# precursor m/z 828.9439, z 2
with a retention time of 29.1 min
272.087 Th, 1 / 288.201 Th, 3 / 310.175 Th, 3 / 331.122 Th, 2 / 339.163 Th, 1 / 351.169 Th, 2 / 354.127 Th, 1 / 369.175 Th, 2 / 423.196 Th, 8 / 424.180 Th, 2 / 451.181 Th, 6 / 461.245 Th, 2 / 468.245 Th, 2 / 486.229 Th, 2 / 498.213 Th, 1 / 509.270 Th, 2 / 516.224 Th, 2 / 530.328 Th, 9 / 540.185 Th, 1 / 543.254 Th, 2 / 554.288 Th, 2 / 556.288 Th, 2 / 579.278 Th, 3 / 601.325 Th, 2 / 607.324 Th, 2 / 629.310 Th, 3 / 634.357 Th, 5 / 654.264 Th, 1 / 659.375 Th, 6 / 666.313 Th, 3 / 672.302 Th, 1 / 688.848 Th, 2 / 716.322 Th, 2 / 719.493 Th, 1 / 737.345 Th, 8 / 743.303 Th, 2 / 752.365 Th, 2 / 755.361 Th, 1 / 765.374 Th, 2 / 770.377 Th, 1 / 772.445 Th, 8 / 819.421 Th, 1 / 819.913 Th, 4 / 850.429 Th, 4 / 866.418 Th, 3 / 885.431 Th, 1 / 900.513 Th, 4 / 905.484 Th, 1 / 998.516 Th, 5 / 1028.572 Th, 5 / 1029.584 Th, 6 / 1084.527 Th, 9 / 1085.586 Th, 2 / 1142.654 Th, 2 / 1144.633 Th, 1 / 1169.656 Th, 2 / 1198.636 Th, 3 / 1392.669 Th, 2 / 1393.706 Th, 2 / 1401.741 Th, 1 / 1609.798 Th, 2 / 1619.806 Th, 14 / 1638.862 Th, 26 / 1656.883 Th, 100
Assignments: 288.201: y2, 369.175: b3-18, 498.213: b4-18, 516.224: b4, 530.328: y4, 629.310: b5, 659.375: y5, 772.445: y6, 885.431: b7, 900.513: y7, 998.516: b8, 1028.572: y8, 1029.584: y8 M+1, 1656.883: precursor
Rank 1: EKEELQQLEIELR
Match confidence: confident, 99%
Formula: C71H121N19O26; Calculated monoisotopic mass: 1655.8730 Da; Precursor error: +0.1 ppm; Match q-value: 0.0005; Measured neutral mass: 1655.873 Da; Order taken from the database: E1-E4, I10-E11, L12-R13

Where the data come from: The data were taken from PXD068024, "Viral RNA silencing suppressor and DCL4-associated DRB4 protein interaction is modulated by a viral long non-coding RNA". Taxonomy: Nicotiana benthamiana. enzyme=trypsin.